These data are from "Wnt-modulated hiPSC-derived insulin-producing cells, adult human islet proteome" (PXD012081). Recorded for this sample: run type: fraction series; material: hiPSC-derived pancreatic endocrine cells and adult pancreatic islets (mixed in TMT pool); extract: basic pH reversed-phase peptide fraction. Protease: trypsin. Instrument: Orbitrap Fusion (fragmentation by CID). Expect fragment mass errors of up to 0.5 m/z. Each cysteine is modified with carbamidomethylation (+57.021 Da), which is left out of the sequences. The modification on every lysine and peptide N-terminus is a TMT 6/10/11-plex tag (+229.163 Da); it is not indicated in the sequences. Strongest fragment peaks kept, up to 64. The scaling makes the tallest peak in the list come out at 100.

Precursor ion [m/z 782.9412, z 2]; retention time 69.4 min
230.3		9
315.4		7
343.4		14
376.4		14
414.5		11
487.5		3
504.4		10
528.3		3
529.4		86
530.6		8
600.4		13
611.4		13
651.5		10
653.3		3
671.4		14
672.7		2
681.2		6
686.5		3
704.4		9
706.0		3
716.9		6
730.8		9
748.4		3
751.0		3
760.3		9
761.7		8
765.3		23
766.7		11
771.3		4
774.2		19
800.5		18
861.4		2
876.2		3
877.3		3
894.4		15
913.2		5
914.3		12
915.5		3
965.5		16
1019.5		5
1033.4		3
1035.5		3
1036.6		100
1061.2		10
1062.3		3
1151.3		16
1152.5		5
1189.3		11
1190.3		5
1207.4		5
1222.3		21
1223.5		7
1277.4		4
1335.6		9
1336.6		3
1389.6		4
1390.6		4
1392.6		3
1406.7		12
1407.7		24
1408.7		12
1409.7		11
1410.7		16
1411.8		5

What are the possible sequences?
* LADAAENFQK (99%)

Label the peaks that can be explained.
- 376.4: y1
- 504.4: y2
- 651.5: y3
- 765.3: y4
- 894.4: y5
- 965.5: y6
- 1036.6: y7
- 343.4: b1
- 414.5: b2
- 529.4: b3
- 600.4: b4
- 671.4: b5
- 800.5: b6
- 914.3: b7
- 748.4: y4-NH3
- 1019.5: y7-NH3
- 653.3: b5-H2O
- 315.4: a1
- 774.2: precursor-H2O²⁺
- 530.6: b3 isotope
- 915.5: b7 isotope

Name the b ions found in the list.
b1, b2, b3, b4, b5, b6 and b7.

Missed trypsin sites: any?
It has none.